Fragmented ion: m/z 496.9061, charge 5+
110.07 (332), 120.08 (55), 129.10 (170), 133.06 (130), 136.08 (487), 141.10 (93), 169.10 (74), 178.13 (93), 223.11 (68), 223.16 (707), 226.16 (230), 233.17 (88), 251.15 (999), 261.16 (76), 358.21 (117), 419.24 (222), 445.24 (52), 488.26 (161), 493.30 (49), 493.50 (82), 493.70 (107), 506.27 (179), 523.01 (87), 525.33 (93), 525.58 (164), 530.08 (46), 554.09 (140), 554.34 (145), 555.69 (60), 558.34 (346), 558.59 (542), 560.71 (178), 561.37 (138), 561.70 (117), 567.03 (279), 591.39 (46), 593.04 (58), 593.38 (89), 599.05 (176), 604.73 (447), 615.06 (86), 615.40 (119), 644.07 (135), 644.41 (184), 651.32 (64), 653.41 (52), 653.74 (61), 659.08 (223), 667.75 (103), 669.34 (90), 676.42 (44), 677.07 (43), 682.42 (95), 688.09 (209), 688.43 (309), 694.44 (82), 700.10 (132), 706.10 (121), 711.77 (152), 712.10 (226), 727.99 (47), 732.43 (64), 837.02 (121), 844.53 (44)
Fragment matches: 133.06 (y1) | 261.16 (y2) | 358.21 (y3) | 445.24 (y4) | 591.39 (y10^2) | 567.03 (y14^3) | 604.73 (y15^3) | 659.08 (y16^3) | 688.09 (y17^3) | 711.77 (y18^3) | 251.15 (b2) | 419.24 (b4) | 506.27 (b5) | 669.34 (b6) | 488.26 (b5-18) | 651.32 (b6-18) | 223.16 (a2) | 493.30 (precursor-18^5) | 493.50 (precursor-17^5) | 141.10 (int PA-28) | 169.10 (int PA) | 226.16 (int PK) | 110.07 (imm(H)) | 136.08 (imm(Y)) | 493.70 (precursor-17^5 iso1) | 688.43 (y17^3 iso1) | 712.10 (y18^3 iso1)
Best hit: HLPASYLYRVVLLRLKLSPKN
How sure: firm
Not ruled out: none in contention
Modifications: none
Share of listed intensity explained: 58%
From protein: Raftlin-2 (RFTN2, Q52LD8)
Position in protein: 91-111
Order not shown by the fragments: H1-L2, Y8-V11, L12-L17

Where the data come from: This sample is of Homo sapiens origin. Peptide fragmentation: HCD.